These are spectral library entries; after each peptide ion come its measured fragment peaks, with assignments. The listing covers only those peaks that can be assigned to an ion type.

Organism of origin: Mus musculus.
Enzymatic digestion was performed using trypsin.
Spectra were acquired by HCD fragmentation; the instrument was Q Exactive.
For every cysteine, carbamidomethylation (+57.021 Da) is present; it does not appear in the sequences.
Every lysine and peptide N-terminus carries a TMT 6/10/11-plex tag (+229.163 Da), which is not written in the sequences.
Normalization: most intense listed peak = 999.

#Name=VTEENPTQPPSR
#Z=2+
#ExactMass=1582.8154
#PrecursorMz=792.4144
  peak_mz      Int. assignment
 101.0713        67 immonium Q
 112.0870        68 immonium R-NH3
 175.1188       247        y1
 185.0918        42 internal PS
 230.1700       999 whole tag
 282.1444        51 internal PPS
 301.2433       458        a1
 327.1659        64 internal PTQ
 329.2381       511        b1
 342.1767       174    y3-NH3
 359.2014        54        y3
 430.2863       161        b2
 438.2458        43    y4-H2O
 439.2296       596    y4-NH3
 456.2559       676        y4
 531.3332        66        a3
 559.3283       260        b3
 584.3142        71        y5
 688.3702       320        b4
 774.4169        83        a5
 782.4143       311        y7
 783.9005        74 parent-NH3 2+
 785.3873        44    b5-NH3
 802.4131       543        b5
 879.4276        59    y8-NH3
 896.4570       226        y8
 899.4704        61        b6
 982.5021        83    b7-H2O
1000.5129       127        b7
1025.4994       204        y9
1100.5776        88        a8
1110.5624        80    b8-H2O
1128.5731       230        b8
1154.5405       135       y10
1255.5900       535       y11
END
Confidence in the match: high, 99%

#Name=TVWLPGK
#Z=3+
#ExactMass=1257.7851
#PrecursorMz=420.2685
  peak_mz      Int. assignment
 155.0810        35 internal PG
 159.0913       343 immonium W
 230.1697       540 whole tag
 265.6779       481     y3 2+
 303.2222        92        a1
 331.2169       513        b1
 376.2749       527        y1
 402.2903       207        a2
 412.2751        79    b2-H2O
 430.2853       984        b2
 433.2961       999        y2
 530.3488       787        y3
 588.3693       244        a3
 616.3640       519        b3
 729.4476        39        b4
END
Confidence in the match: high, 98%

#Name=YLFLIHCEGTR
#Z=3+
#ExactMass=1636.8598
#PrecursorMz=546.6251
  peak_mz      Int. assignment
 102.0551        39 immonium E
 110.0713       999 immonium H
 112.0869        38 immonium R-NH3
 120.0807       343 immonium F
 133.0427        71 immonium C(cam)
 136.0753        64 immonium Y
 158.0920        80    y1-NH3
 175.1185       153        y1
 230.1696       291 whole tag
 233.1640        22 internal LF-CO
 251.1497        29 internal IH
 261.1593        28 internal LF
 262.0848        28 internal CE-CO
 290.0795        45 internal CE
 298.0960        99 internal HC
 316.1608        34    y3-NH3
 333.1872       168        y3
 347.1013        31 internal CEG
 365.2375        54        a1
 380.1625       186     y6 2+
 393.2324       228        b1
 462.2293       107        y4
 478.3221        56        a2
 506.3163       454        b2
 605.2327        53    y5-NH3
 622.2595       414        y5
 625.3903        97        a3
 653.3843       682        b3
 738.4736        66        a4
 742.2918        30    y6-NH3
 759.3181       304        y6
 766.4678       374        b4
 872.4022        74        y7
 879.5518        76        b5
 985.4882        29        y8
END
Confidence in the match: high, 99%

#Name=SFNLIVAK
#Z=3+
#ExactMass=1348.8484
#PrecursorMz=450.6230
  peak_mz      Int. assignment
 120.0807       293 immonium F
 143.1174        35 internal VA-CO
 171.1122        18 internal VA
 230.1696       390 whole tag
 289.2066        19        a1
 317.2014       107        b1
 376.2747       346        y1
 436.2748        49        a2
 446.2601        16    b2-H2O
 447.3117       524        y2
 464.2694       221        b2
 546.3798       512        y3
 550.3173       160        a3
 578.3120       999        b3
 659.4633        34        y4
 663.4012       269        a4
 691.3955       386        b4
 804.4807        49        b5
END
Confidence in the match: high, 99%

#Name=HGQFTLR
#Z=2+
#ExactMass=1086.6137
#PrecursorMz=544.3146
  peak_mz      Int. assignment
 101.0712        90 immonium Q
 110.0714       300 immonium H
 112.0871        89 immonium R-NH3
 120.0808       308 immonium F
 158.0921       193    y1-NH3
 175.1187       864        y1
 230.1699       999 whole tag
 271.1760       113    y2-NH3
 288.2024        71        y2
 339.2337       132        a1
 350.1921        96     b4 2+
 367.2285       196        b1
 391.7103       193 b5-H2O 2+
 424.2495        85        b2
 524.3149        74        a3
 552.3083       343        b3
 671.3817        84        a4
 699.3768       158        b4
 721.3976       348        y6
 772.4268        66        a5
 782.4136       133    b5-H2O
 800.4238       100        b5
END
Confidence in the match: high, 99%

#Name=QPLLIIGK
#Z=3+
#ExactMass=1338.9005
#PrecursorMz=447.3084
  peak_mz      Int. assignment
 199.1800       150 internal LL-CO
 211.1435        35 internal PL
 227.1745        38 internal LL
 230.1697       978 whole tag
 330.2326       106     y4 2+
 358.2279       897        b1
 376.2748       491        y1
 433.2961       999        y2
 455.2802       105        b2
 540.3697       135        a3
 546.3801       462        y3
 568.3644       620        b3
 653.4535       119        a4
 659.4694        98        y4
 681.4477       563        b4
 794.5300       118        b5
END
Confidence in the match: high, 99%